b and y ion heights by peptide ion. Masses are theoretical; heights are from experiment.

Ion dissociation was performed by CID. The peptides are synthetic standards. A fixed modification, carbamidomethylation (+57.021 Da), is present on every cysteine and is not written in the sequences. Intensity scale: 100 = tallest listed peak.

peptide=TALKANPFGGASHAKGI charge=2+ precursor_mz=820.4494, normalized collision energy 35
286.176 [4] [b3] 317.218 [9] [y3] 388.255 [7] [y4]
399.217 [1] [y9++] 414.271 [6] [b4] 422.240 [1] [b8++]
479.261 [1] [b10++] 485.308 [15] [b5] 521.277 [1] [y11++]
525.314 [7] [y5] 558.296 [2] [b12++] 578.299 [1] [y12++]
599.351 [32] [b6] 612.346 [17] [y6] 613.817 [4] [y13++]
626.825 [7] [b13++] 662.344 [23] [b14++] 677.865 [29] [y14++]
683.383 [4] [y7] 696.404 [4] [b7] 726.391 [94] [b15++]
734.407 [32] [y15++] 740.405 [10] [y8] 754.902 [28] [b16++]
769.926 [5] [y16++] 797.426 [27] [y9] 843.472 [9] [b8]
900.494 [5] [b9] 944.495 [8] [y10] 957.515 [3] [b10]
1028.552 [11] [b11] 1041.548 [100] [y11] 1115.584 [8] [b12]
1155.591 [47] [y12] 1226.628 [47] [y13] 1252.643 [17] [b13]
1323.680 [20] [b14] 1354.723 [6] [y14] 1451.775 [1] [b15]
1467.807 [1] [y15] 1508.797 [1] [b16]

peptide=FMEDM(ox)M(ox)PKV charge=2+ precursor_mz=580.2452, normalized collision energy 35
246.181 [2] [y2] 279.116 [21] [b2] 319.156 [1] [y5++]
343.234 [11] [y3] 408.159 [7] [b3] 441.191 [3] [y7++]
490.269 [11] [y4] 506.711 [15] [y8++] 521.706 [24] [b8++]
523.186 [10] [b4] 637.305 [14] [y5] 670.221 [3] [b5]
752.332 [23] [y6] 817.257 [16] [b6] 881.374 [100] [y7]
914.309 [1] [b7] 1012.415 [5] [y8] 1042.404 [1] [b8]

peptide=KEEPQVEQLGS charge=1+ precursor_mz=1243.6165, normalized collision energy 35
387.187 [1] [b3] 404.214 [1] [y4] 484.240 [1] [b4]
533.257 [1] [y5] 612.299 [6] [b5] 632.325 [2] [y6]
711.367 [25] [b6] 760.384 [1] [y7] 840.410 [40] [b7]
857.436 [56] [y8] 968.468 [32] [b8] 986.479 [5] [y9]
1081.552 [100] [b9] 1115.521 [3] [y10] 1138.574 [40] [b10]